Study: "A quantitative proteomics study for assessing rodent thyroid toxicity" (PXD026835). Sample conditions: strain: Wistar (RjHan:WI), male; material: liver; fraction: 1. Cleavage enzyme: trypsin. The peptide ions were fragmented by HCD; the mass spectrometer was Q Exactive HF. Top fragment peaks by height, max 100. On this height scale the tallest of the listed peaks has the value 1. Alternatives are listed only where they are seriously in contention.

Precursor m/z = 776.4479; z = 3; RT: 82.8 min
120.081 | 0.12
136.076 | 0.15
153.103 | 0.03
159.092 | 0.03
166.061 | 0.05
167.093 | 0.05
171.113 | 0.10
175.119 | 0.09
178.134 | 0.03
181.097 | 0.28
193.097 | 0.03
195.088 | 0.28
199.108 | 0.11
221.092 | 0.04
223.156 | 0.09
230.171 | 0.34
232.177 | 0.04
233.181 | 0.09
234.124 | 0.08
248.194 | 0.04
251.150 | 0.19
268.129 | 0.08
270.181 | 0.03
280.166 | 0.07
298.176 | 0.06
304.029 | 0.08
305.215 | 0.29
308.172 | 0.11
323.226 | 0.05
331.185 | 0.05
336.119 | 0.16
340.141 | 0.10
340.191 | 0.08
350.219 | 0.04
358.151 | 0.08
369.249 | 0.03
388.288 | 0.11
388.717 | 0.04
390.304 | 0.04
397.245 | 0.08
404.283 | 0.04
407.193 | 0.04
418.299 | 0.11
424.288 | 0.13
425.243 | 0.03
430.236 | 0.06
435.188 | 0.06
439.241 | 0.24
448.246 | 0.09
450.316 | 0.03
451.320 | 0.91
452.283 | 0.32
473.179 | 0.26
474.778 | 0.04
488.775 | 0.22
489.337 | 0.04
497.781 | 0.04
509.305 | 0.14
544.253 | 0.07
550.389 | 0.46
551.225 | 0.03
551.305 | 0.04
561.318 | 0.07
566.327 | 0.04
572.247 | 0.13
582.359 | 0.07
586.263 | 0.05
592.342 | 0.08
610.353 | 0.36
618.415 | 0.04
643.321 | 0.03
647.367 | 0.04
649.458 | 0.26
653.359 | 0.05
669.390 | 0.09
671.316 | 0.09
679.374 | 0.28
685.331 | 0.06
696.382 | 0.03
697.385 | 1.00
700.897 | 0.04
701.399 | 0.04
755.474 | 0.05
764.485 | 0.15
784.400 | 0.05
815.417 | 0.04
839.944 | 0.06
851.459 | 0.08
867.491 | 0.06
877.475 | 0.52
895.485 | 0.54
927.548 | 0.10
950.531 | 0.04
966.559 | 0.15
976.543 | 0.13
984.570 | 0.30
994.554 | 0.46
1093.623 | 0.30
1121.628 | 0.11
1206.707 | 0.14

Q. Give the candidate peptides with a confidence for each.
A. [TMTpro]-FGTSPTVVLHGYDVVK[TMTpro] (0.99)

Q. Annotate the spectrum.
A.
mz,ion
697.385,b4
451.320,y1
895.485,b6
877.475,b6-H2O
550.389,y2
994.554,b7
610.353,b3
452.283,b1
1093.623,b8
984.570,y6
305.215,tag ion
195.088,int. HG
679.374,b4-H2O
181.097,int. PT-H2O
649.458,y3
473.179,int. HGYD
251.150,int. LH
336.119,int. GYD
136.076,imm(Y)
764.485,y4
966.559,y6-H2O
509.305,b2
1206.707,b9
976.543,b7-H2O
424.288,a1
120.081,imm(F)
1121.628,y7
199.108,int. PT
308.172,int. LHG
927.548,y5
171.113,int. PT-CO
223.156,int. LH-CO
669.390,a4
592.342,b3-H2O
397.245,int. PTVV
358.151,int. HGY
561.318,y7^2
280.166,int. PTV-H2O
582.359,a3
298.176,int. PTV
867.491,a6
839.944,b13^2
435.188,int. GYDV
167.093,int. HG-CO
350.219,int. VLH
701.399,b11^2 iso1
700.897,b11^2
221.092,int. GY
193.097,int. GY-CO

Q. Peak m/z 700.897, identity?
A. mz=700.897; ion=b11^2; description=the first 11 residues (FGTSPTVVLHG), charge 2+

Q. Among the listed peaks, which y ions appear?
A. y1, y2, y3, y4, y5, y6 and y7.

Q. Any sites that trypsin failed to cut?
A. Count: 0.

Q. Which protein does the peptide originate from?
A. Cytochrome P450 2C23 (Cyp2c23, P24470), residues 73 to 88 (shared; other genes: 1).